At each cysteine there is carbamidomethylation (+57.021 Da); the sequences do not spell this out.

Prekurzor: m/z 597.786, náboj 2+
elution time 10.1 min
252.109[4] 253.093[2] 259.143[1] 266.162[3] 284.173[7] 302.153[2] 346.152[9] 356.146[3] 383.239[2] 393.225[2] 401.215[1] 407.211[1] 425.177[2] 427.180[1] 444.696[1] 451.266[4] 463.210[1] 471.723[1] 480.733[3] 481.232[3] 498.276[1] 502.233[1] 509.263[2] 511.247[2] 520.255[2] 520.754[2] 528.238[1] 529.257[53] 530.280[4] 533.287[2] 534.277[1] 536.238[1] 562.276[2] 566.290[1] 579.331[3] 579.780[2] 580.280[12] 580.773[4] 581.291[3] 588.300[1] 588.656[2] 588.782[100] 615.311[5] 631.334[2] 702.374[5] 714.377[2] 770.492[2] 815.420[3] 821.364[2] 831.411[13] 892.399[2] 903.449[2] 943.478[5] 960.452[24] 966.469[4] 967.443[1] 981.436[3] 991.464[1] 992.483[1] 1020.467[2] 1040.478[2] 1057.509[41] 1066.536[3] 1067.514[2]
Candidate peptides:
1) HPEEATHFAR: high, 99%
PTMs: none
Formula: C52H75N17O16
Matched intensity: 70%
Protein: O-methyltransferase family protein (MXAN_2296, Q1DA06)
Organism: Myxococcus xanthus
Observed mass: 1193.557 Da
Fragment ions: precursor-H2O(2+) = 588.782, y9(2+) = 529.257, y9 = 1057.509, y8 = 960.452, y7 = 831.411, b3-H2O = 346.152, y6 = 702.374, y4 = 530.280, y8(2+) iso1 = 481.232, y8(2+) = 480.733, int(PEE) = 356.146, y3 = 393.225, b9 = 1020.467, y9-H2O(2+) iso1 = 520.754, y5 = 631.334, y9-H2O(2+) = 520.255, y9-NH3 = 1040.478, y8-H2O(2+) = 471.723, y7-H2O(2+) = 407.211, int(PEEA) = 427.180

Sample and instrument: The biological source of the sample is Myxococcus xanthus. Peptides were generated by digestion with trypsin. Instrument: Orbitrap Exploris 480, HCD.